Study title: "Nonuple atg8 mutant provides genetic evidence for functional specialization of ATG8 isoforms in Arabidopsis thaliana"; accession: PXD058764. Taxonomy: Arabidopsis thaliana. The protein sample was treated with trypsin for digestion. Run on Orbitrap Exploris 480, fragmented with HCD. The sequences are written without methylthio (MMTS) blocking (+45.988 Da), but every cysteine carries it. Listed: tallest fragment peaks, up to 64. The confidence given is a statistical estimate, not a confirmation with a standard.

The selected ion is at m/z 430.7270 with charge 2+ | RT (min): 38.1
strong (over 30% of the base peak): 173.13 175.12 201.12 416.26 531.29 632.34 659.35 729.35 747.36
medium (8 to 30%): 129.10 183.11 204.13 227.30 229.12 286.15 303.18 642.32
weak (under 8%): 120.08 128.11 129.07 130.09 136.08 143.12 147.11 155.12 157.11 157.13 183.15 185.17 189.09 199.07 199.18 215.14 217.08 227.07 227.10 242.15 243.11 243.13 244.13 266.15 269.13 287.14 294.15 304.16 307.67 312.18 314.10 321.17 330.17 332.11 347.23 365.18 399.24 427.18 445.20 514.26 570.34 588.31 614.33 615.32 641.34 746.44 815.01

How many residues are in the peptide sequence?
The peptide is 7 residues long.

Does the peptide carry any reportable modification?
Nope.

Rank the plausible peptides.
LDTDIQR 99%

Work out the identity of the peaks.
157.11  y1-H2O+
175.12  y1+
189.09  int DT-CO
199.07  int DT-H2O
201.12  a2+
217.08  int DT
229.12  b2+
242.15  int IQ
266.15  y4++
286.15  y2-NH3+
303.18  y2+
307.67  y5-H2O++
314.10  int DTD-H2O
330.17  b3+
332.11  int DTD
365.18  y6-H2O++
399.24  y3-NH3+
416.26  y3+
427.18  b4-H2O+
445.20  b4+
514.26  y4-NH3+
531.29  y4+
614.33  y5-H2O+
615.32  y5-NH3+
632.34  y5+
729.35  y6-H2O+
747.36  y6+

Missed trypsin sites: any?
None were missed.

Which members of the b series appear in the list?
b2, b3 and b4.